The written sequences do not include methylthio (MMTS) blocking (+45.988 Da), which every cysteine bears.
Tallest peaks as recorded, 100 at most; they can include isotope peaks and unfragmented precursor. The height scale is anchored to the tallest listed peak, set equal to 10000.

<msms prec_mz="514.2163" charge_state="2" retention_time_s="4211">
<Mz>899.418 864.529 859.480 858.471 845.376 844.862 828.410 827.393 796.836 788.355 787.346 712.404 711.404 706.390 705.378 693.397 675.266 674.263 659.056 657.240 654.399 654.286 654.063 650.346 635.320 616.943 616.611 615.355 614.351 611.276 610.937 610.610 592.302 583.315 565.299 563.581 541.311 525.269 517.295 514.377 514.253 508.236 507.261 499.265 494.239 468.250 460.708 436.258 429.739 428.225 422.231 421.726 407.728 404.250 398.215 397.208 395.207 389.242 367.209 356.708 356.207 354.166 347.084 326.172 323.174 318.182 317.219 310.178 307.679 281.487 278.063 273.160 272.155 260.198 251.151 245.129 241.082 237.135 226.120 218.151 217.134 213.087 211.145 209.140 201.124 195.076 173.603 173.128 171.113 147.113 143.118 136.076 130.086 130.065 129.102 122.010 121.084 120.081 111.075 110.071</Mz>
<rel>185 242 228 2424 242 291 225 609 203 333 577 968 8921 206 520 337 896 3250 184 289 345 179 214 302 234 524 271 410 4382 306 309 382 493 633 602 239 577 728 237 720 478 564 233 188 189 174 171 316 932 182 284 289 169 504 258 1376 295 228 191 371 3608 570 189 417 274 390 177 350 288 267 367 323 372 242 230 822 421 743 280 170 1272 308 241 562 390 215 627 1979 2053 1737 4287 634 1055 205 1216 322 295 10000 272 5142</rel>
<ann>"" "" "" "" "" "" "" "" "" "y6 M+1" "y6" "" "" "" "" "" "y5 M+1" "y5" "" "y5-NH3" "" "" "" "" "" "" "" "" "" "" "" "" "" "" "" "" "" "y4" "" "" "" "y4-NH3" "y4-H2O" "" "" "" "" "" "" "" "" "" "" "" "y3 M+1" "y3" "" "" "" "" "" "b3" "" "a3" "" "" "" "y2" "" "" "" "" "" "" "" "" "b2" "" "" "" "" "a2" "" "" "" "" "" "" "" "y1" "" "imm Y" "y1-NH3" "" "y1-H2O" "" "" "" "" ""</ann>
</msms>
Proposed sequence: (pyro)-QEICQSYK - 99%
Chemical formula: C43H66N10O15S2 | Calculated mass: 1026.4151 Da | Precursor error: +2.9 ppm | Backbone bonds with an ion: 6 of 7 | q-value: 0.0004 | Observed mass: 1026.418 Da | Order not shown by the fragments: Q1-E2

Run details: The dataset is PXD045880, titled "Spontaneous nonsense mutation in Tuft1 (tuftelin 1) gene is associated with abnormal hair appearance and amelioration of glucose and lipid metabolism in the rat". Sample source (organism): Rattus norvegicus. Conditions of this sample: strain: BXH6 recombinant inbred; material: liver; genotype: wild type. Digestion enzyme: trypsin. Fragment spectra were generated by HCD and measured on Orbitrap Exploris 480.